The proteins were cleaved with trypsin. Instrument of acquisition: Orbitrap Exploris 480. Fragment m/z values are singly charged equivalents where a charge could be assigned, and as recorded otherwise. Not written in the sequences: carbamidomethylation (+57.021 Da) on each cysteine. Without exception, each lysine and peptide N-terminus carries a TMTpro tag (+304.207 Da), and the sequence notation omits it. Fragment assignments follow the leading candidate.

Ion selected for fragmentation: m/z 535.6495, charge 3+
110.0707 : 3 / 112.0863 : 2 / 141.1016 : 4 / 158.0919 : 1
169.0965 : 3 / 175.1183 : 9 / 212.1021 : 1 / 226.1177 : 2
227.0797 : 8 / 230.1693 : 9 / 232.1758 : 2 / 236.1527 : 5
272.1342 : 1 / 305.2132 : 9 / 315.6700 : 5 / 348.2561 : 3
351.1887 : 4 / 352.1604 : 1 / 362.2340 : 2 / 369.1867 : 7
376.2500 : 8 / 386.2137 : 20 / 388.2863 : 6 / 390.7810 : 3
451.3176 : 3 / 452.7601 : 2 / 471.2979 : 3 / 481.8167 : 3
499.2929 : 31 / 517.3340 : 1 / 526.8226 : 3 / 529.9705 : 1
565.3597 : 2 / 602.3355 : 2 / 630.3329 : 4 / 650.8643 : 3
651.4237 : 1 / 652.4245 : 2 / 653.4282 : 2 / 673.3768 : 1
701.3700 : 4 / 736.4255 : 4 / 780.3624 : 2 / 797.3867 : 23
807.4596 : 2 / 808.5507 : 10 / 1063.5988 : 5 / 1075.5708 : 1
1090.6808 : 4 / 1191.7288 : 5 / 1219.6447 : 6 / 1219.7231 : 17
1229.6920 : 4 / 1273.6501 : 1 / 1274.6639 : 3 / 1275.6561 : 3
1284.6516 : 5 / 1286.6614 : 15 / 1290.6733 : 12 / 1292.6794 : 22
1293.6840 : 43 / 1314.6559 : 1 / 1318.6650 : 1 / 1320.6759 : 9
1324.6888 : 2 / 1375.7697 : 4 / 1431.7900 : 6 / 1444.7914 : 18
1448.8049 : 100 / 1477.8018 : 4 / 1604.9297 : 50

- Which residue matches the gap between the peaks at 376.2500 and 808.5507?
  Observed 432.3007, residue mass 432.3021, matched to lysine (K) with a TMTpro tag.

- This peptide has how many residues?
  The peptide is 10 residues long.

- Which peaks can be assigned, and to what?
  112.09 is R-NH3 immonium; 158.09 is y1-NH3; 175.12 is y1; 226.12 is internal PGA; 272.13 is y2-NH3; 305.21 is intact tag; 348.26 is a1; 369.19 is y3-NH3; 376.25 is b1; 386.21 is y3; 481.82 is b4^2; 517.33 is b5^2; 529.97 is precursor-NH3^3; 780.36 is y8-NH3; 797.39 is y8; 808.55 is b2; 1090.68 is b6; 1191.73 is a7; 1219.72 is b7; 1229.69 is y9; 1604.93 is precursor

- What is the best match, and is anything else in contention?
  AKPGAGEPNR
Reliability: 0.99

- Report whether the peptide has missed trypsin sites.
  Missed sites: 0.